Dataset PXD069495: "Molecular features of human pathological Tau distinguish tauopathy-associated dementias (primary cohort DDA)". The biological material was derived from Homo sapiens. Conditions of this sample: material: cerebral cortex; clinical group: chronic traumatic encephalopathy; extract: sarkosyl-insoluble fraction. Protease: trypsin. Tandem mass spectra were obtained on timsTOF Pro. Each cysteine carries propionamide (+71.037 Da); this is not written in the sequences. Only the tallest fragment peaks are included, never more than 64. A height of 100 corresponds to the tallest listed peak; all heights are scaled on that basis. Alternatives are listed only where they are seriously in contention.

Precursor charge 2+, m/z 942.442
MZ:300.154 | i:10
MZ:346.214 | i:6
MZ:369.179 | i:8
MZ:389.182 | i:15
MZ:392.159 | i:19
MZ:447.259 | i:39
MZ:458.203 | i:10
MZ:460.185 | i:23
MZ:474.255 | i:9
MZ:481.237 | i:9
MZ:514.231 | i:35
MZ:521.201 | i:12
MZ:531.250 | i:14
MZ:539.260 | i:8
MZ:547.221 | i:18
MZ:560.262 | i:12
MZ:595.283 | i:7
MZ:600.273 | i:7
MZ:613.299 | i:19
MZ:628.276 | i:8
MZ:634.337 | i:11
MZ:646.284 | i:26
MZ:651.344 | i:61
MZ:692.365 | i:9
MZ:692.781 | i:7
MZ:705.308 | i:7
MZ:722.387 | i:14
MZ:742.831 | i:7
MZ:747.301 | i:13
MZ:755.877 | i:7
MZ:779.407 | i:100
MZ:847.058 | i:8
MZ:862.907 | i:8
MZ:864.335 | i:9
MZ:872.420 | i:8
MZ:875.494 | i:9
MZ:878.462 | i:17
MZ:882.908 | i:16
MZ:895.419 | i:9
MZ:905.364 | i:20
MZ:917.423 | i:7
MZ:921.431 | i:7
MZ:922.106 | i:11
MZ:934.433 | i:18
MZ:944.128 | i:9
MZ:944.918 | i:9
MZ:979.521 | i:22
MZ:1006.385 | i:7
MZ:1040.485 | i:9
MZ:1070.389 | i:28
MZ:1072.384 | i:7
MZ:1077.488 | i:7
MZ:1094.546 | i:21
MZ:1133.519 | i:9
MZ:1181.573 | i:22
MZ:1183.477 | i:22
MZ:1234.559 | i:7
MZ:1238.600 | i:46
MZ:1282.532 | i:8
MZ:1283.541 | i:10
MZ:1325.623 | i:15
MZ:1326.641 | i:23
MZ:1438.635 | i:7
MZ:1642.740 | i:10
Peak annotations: y8 at 779.407, y6 at 651.344, y13 at 1238.600, y4 at 447.259, b7 at 646.284, y10 at 979.521, y12 at 1181.573, y11 at 1094.546, b10 at 905.364, y9 at 878.462, y14 at 1325.623, y7 at 722.387, y17 at 1642.740, y11-NH3++ at 539.260, b7-H2O at 628.276, y18-NH3++ at 862.907, y3 at 346.214
Best hit: AAVN(-nh3)GYSGSDTVGAGFTQAK
Match probability: 0.70
Measured neutral mass: 1882.869 Da